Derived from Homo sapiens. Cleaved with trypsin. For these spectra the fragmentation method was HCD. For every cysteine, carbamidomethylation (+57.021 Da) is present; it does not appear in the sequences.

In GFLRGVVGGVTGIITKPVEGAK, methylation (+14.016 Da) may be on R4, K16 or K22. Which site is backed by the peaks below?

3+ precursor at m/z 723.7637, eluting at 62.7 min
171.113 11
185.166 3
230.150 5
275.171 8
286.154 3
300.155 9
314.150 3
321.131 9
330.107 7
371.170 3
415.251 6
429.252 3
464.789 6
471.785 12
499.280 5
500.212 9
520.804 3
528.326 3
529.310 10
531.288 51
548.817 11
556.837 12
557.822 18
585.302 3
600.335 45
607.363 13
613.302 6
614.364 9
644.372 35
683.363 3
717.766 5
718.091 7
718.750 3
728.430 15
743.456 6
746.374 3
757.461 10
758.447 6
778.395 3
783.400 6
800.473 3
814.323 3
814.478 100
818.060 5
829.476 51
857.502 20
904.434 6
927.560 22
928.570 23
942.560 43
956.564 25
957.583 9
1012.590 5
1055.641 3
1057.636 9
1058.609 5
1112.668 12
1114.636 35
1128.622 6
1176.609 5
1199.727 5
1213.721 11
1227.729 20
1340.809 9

Site assignment: R4 (GFLR[+14.0157]GVVGGVTGIITKPVEGAK). Compatible with y8 at 829.476, b9 at 857.502 and b12 at 1114.636: R4. Not compatible: K16. Ion evidence (y6 at 600.335, y8 at 829.476 and b12 at 1114.636) fits R4, not K22.

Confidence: 99%
Peak annotations: GI internal 171.113, TK internal 230.150, y3 275.171, b9²⁺ 429.252, y9²⁺ 471.785, b11-NH3²⁺ 520.804, y10²⁺ 528.326, b11²⁺ 529.310, b12-H2O²⁺ 548.817, y11²⁺ 556.837, b12²⁺ 557.822, y6 600.335, y12²⁺ 607.363, b13²⁺ 614.364, parent-H2O³⁺ 717.766, parent-NH3³⁺ 718.091, y7 728.430, b7 743.456, b8 800.473, y8 829.476, b9 857.502, a10 928.570, y9 942.560, b10 956.564, y10 1055.641, y11 1112.668, b12 1114.636, a13 1199.727, y12 1213.721, b13 1227.729, b14 1340.809